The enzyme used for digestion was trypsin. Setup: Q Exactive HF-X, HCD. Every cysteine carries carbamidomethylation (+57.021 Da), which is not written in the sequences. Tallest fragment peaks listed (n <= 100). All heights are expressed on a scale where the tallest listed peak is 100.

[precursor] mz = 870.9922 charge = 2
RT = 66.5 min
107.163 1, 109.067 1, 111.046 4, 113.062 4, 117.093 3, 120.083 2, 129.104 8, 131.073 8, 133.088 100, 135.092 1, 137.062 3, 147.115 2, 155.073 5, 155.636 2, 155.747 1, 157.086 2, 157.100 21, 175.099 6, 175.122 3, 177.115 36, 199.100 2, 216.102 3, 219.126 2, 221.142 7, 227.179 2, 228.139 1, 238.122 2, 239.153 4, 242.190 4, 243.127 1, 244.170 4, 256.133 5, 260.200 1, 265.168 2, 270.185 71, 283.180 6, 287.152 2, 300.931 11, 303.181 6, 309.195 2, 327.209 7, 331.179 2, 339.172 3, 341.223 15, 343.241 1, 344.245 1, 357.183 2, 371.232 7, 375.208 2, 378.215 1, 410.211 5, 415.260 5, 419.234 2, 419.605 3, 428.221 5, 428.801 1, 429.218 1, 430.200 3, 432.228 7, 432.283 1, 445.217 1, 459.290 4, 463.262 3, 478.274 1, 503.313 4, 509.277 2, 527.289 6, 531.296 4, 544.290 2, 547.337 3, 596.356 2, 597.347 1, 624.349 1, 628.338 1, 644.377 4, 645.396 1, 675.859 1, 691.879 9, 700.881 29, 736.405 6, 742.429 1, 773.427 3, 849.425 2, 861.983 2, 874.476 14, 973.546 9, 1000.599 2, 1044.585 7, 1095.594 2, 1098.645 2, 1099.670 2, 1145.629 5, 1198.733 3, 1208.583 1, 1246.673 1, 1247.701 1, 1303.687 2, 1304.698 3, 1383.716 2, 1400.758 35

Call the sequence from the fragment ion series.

In neutral form, the 2+ precursor at m/z 870.9922 has a mass of 1739.970 Da.

Series: y; read from: C-terminus; start: water plus a proton (19.018):
y1 175.122: +156.104 = R
y2 303.181: +128.059 = Q
y3 432.228: +129.047 = E
y4 531.296: +99.068 = V
y5 644.377: +113.081 = L/I
y6 773.427: +129.050 = E
y7 874.476: +101.049 = T
y8 973.546: +99.070 = V
y9 1044.585: +71.039 = A
y10 1145.629: +101.044 = T
y11 1246.673: +101.044 = T
y12 1303.687: +57.014 = G
y13 1400.758: +97.071 = P
What remains between the final y ion and the whole peptide (MH+)? 340.22 = a stretch that the mass alone does not identify

With a proton (1.007) as the starting point, the b ladder from the N-terminus reads:
b? 157.100: +156.093 = a gap that fits R, or G + V (order open)
b? 270.185: +113.085 = L/I
b? 341.223: +71.038 = A
b? 596.356: +255.133 = a stretch that the mass alone does not identify

What the steps support is [156.093 Da]LAPGTTAVTELVEQR; they leave the rest open. L is written for L/I.

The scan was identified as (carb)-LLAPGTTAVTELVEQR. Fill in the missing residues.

156.093 Da is (carb)-L, whose residues add up to 156.090.
Calculated mass 1739.942 Da; observed 1739.970 Da.

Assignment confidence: probable, 90%
Matched peaks:
270.185 b2
1400.758 y13
700.881 y13^2+
157.100 b1
341.223 b3
874.476 y7
973.546 y8
691.879 y13-H2O^2+
129.104 a1
1044.585 y9
432.228 y3
736.405 y14^2+
303.181 y2
527.289 PGTTAV internal
256.133 PGT internal
1145.629 y10
428.221 PGTTA internal
531.296 y4
644.377 y5
242.190 a2
773.427 y6
339.172 VEQ-H2O internal
175.122 y1
1304.698 y12 isotope
1303.687 y12
238.122 PGT-H2O internal
357.183 VEQ internal
1383.716 y13-NH3
596.356 b6
861.983 precursor-H2O^2+
1246.673 y11
478.274 y8-H2O^2+